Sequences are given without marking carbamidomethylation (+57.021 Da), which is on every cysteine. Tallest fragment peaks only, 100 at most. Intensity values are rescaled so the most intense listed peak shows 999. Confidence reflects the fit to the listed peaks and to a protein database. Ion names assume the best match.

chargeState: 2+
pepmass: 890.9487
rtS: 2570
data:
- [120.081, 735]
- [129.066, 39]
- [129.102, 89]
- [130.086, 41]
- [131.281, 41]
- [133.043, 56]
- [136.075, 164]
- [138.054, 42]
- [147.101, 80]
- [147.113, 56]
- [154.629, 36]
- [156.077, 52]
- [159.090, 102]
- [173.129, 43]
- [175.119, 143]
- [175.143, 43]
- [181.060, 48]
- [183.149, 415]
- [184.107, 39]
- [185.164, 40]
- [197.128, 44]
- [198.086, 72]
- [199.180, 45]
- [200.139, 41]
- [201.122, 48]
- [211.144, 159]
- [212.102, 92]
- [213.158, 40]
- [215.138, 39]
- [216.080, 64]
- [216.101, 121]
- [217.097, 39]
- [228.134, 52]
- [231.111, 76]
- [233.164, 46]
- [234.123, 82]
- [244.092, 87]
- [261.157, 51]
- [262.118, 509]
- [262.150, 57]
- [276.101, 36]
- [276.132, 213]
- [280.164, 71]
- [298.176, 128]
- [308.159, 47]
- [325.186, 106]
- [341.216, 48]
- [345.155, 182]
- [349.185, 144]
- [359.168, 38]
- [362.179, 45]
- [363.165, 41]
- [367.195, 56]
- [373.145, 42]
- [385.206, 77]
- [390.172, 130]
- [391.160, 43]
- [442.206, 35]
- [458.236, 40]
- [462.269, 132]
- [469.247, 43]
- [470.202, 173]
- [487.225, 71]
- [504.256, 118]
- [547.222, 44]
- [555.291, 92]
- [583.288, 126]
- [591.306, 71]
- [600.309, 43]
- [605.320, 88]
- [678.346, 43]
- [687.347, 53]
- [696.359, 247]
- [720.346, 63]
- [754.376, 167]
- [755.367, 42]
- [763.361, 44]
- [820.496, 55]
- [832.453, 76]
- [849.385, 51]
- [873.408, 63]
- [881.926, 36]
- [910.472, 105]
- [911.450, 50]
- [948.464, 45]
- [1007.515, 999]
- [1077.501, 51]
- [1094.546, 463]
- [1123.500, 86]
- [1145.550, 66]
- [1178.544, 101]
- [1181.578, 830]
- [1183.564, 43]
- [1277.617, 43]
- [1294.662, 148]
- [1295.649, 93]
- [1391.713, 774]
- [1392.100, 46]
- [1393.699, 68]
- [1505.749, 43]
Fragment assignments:
y1 +R: 175.119
y2 +S: 262.150
y3 +S: 349.185
y4 +L: 462.269
y5 +E: 591.306
y6 +Y: 754.376
y8 +GV: 910.472
y9 +P: 1007.515
y9²⁺: 504.256
y10 +S: 1094.546
y11 +S: 1181.578
y12 +I: 1294.662
y13 +P: 1391.713
y13²⁺: 696.359
y14 +N: 1505.749
b2 +GA: 129.066
b3 +F: 276.132
b4 +N: 390.172
b5 +P: 487.225
b6 +I: 600.309
b7 +S: 687.347
y10-NH3: 1077.501
y12-NH3: 1277.617
b4-NH3: 373.145
b5-NH3: 470.202
b6-NH3: 583.288
a4: 362.179
p-H2O²⁺: 881.926
IS-CO internal: 173.129
PI-CO internal: 183.149
NP-CO internal: 184.107
IS internal: 201.122
PI internal: 211.144
NP internal: 212.102
FN-CO internal: 234.123
FN internal: 262.118
PIS-H2O internal: 280.164
PIS internal: 298.176
NPI internal: 325.186
FNP internal: 359.168
PISS internal: 385.206
F immonium: 120.081
Y immonium: 136.075
Potential peptides:
#1 GAFNPISSPGVYELSSR (0.99)
Chemical formula: C79H121N21O26 | Calculated monoisotopic mass: 1779.8792 Da | Backbone bonds with an ion: 14 of 16 | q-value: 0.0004 | Protein: Mucin-2 (Fcgbpl1, E9PVG8) | Location: 2424-2440 | Measured neutral mass: 1779.883 Da | Residues whose order the peaks leave open: G1-A2, G10-V11

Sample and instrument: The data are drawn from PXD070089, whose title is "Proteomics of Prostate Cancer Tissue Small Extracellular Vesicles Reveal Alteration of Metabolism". Origin (species): Mus musculus. The sample: material: prostate tissue small extracellular vesicles; extract: ultracentrifugation with iodixanol density cushion. Enzymatic digestion was performed using trypsin. Spectra from Q Exactive HF, fragmentation method HCD.